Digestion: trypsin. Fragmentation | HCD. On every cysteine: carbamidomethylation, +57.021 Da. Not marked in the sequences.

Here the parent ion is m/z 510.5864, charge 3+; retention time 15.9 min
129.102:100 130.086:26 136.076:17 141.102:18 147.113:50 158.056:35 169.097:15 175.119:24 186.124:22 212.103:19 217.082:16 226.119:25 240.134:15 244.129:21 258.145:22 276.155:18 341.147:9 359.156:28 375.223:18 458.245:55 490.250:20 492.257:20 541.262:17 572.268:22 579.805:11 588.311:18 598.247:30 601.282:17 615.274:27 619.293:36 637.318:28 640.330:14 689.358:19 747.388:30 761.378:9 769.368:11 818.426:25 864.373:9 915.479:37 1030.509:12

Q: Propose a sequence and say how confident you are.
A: (carb)-NVDKDPAKEDVEK
Est. probability: 99%
Lower-ranked matches: nothing close

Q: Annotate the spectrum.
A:
mz,ion
147.113,y1
276.155,y2
375.223,y3
490.250,y4
619.293,y5
747.388,y6
818.426,y7
915.479,y8
458.245,y8++
1030.509,y9
579.805,y10++
637.318,y11++
158.056,b1
615.274,b5
129.102,y1-H2O
130.086,y1-NH3
258.145,y2-H2O
601.282,y5-H2O
598.247,b5-NH3
141.102,int PA-CO
169.097,int PA
244.129,int DK
359.156,int DKD
541.262,int PAKED
640.330,int PAKEDV